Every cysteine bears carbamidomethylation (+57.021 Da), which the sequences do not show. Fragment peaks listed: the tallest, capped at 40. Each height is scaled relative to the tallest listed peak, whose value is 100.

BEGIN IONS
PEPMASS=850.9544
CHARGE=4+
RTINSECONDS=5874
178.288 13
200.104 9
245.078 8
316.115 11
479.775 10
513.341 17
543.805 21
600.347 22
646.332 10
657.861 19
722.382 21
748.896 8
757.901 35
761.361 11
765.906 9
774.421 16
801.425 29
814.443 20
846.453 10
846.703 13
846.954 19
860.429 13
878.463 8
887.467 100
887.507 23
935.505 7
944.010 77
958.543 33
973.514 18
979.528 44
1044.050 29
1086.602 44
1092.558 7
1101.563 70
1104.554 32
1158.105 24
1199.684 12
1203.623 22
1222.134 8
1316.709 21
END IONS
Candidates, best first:
1) KLTGLCTLAQLDEALATADVLVMLVDHSQFK (0.99)
Error: +3.0 ppm | Matched intensity: 98% | Bond coverage: 19 of 30 | Neutral mass: 3399.788 Da | Residues the ladder does not order: K1-L5, C6-T7, A16-T17, D19-V20, H27-K31
Annotated peaks:
200.104 → int AQ
245.078 → int DE
316.115 → int DEA
479.775 → b9^2
513.341 → b5
543.805 → b10^2
600.347 → b11^2
646.332 → y5
657.861 → b12^2
722.382 → b13^2
748.896 → b14-H2O^2
757.901 → b14^2
761.361 → y6
765.906 → y13^2
774.421 → b7
801.425 → y14^2
814.443 → b15^2
846.453 → parent-H2O^4
846.703 → parent-NH3^4
846.954 → parent-NH3^4+i
860.429 → y7
878.463 → y16-H2O^2
887.467 → y16^2
887.507 → b8
944.010 → y17^2
958.543 → b9
973.514 → y8
979.528 → y18^2
1044.050 → y19^2
1086.602 → b10
1092.558 → y20-H2O^2
1101.563 → y20^2
1104.554 → y9
1158.105 → y21^2
1199.684 → b11
1203.623 → y10
1222.134 → y22^2
1316.709 → y11

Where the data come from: This one is from Escherichia coli. Sample conditions: fraction: peptide SEC fraction 5. Proteolysis was carried out with trypsin. Which instrument and fragmentation? Orbitrap Fusion Lumos and HCD.